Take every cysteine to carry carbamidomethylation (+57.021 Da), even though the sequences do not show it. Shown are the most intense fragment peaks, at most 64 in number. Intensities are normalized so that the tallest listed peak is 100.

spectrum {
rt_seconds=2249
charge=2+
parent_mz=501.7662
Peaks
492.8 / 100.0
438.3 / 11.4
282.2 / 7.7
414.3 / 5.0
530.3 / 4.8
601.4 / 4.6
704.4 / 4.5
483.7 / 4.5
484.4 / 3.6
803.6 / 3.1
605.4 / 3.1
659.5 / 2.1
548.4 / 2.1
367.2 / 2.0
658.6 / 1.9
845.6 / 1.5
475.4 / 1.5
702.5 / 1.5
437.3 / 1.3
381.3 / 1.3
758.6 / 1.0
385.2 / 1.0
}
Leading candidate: QATTYGVPR[Label:13C(6)15N(4)] (almost certain, 99%)
Modified residues: a heavy SILAC label on R9 | Explained intensity: 81% | Observed mass: 1001.518 Da
Ion assignments: 492.8 precursor-H2O++, 438.3 y4, 282.2 y2, 601.4 y5, 704.4 b7-NH3, 803.6 y7, 605.4 b6-NH3, 548.4 b5-NH3, 381.3 y3

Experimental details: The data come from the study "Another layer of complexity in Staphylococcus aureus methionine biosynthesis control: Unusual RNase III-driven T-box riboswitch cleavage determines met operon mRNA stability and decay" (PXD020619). The sample under study is from Staphylococcus aureus subsp. aureus str. Newman. Proteolytic enzyme: trypsin. Fragmentation was carried out by CID. MS2 resolution: low (0.5 m/z tolerance).